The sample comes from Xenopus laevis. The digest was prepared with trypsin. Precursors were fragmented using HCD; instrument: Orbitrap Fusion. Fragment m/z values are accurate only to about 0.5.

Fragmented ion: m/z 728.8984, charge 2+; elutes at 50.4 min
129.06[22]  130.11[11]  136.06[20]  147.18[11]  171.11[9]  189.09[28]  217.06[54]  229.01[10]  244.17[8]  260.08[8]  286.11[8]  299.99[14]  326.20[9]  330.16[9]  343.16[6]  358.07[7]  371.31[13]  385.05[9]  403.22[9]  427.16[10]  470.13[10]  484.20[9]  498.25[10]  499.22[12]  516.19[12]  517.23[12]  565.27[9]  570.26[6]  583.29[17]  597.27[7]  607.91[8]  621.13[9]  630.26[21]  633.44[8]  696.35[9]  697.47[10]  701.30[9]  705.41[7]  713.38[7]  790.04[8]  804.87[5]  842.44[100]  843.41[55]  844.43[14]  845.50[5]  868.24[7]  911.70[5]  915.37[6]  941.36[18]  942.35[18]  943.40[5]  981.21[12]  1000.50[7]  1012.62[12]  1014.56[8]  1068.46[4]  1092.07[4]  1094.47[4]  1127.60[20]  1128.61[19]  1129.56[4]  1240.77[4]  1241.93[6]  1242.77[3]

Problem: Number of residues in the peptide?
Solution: 13 residues long.

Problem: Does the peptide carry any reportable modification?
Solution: No modification to report.

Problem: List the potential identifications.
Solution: SELDAVPDIKELK 99%

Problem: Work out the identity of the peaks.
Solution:
y1 147.18
y2 260.08
y5 630.26
y7 842.44
y8 941.36
y9 1012.62
y10 1127.60
y11 1240.77
y11(2+) 621.13
b2 217.06
b3 330.16
b5 516.19
b10 1068.46
y1-H2O 129.06
b4-H2O 427.16
b5-H2O 498.25
b6-H2O 597.27
a2 189.09
y4-H2O or b5-NH3 499.22
y7 isotope 843.41

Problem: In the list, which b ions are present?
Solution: b2, b3, b5 and b10.